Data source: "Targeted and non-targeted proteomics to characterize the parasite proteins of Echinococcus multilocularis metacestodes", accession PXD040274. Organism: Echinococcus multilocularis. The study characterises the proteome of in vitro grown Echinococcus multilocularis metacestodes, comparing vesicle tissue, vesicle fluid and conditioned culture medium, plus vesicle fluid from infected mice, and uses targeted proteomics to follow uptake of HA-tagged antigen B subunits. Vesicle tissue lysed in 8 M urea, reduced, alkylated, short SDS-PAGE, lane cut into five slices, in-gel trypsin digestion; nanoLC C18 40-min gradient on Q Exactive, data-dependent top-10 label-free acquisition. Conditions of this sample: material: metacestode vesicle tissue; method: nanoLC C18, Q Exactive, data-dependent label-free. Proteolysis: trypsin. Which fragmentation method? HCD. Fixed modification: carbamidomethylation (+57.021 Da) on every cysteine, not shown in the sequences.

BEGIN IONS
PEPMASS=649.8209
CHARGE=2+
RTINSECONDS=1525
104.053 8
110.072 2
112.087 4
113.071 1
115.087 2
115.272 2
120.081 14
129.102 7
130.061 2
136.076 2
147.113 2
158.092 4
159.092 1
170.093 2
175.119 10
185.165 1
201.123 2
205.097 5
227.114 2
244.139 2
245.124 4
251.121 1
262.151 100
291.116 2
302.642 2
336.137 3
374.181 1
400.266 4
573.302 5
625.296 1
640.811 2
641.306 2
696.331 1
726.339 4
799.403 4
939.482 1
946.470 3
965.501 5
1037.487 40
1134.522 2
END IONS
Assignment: FGMFSRPVDSR, high
Modified residues: none; Calculated mass: 1297.6237 Da; Mass error: +2.7 ppm; Matched intensity: 81%; Protein: Hsp90 chaperone protein kinase-targeting subunit (EmuJ_000920400, A0A068YH70); Position in protein: 167-177; Organism: Echinococcus multilocularis; Precursor neutral mass: 1297.627 Da; Order taken from the database: F1-G2, F4-R6, P7-D9
Peak labels: y2 262.151 | b9 1037.487 | F immonium 120.081 | y1 175.119 | M immonium 104.053 | y5 573.302 | b2 205.097 | y2-NH3 245.124 | y7-NH3 799.403 | y1-NH3 158.092 | R-NH3 immonium 112.087 | b6 726.339 | b3 336.137 | y8-NH3 946.470 | precursor-NH3++ 641.306 | precursor-H2O++ 640.811 | y2-H2O 244.139